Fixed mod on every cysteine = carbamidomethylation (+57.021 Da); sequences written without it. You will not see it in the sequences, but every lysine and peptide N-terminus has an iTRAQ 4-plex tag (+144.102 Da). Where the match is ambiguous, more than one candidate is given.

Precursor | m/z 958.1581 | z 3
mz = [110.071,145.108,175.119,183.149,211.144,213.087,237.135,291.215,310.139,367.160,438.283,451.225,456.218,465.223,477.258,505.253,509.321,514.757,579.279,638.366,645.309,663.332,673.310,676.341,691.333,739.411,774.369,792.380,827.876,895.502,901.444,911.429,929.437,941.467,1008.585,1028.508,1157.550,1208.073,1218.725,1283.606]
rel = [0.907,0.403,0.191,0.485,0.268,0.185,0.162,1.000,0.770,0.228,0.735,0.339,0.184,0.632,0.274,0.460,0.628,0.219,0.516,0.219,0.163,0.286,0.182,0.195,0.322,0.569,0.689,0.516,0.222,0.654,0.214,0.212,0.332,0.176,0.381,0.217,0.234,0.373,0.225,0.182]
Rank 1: SSWWTHVEMGPPDPILGVTEAFK (very strong, 99%)
Modified residues: only the fixed ones; Elemental formula: C128[13C]6H198N30[15N]2O36S; Calculated monoisotopic mass: 2871.4509 Da; Organism: Mus musculus; Measured neutral mass: 2871.452 Da; Peptide ends: one end was not made by the enzyme; Order taken from the database: S1-W3, M9-G10, P11-D13, P14-I15, G17-V18
Annotated peaks: 291.22 [y1], 438.28 [y2], 509.32 [y3], 638.37 [y4], 739.41 [y5], 895.50 [y7], 1008.59 [y8], 1218.73 [y10], 505.25 [b3], 691.33 [b4], 792.38 [b5], 929.44 [b6], 465.22 [b6²⁺], 1028.51 [b7], 514.76 [b7²⁺], 1157.55 [b8], 579.28 [b8²⁺], 673.31 [b10²⁺], 827.88 [b13²⁺], 774.37 [b5-H2O], 911.43 [b6-H2O], 456.22 [b6-H2O²⁺], 477.26 [a3], 901.44 [a6], 183.15 [int PI-CO], 211.14 [int PI], 213.09 [int PD], 237.14 [int HV], 310.14 [int PPD], 367.16 [int GPPD], 110.07 [Imm-H], 145.11 [intact tag]

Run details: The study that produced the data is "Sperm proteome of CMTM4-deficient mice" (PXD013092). Derived from Mus musculus. Digestion of the proteins employed trypsin. The instrument was Q Exactive.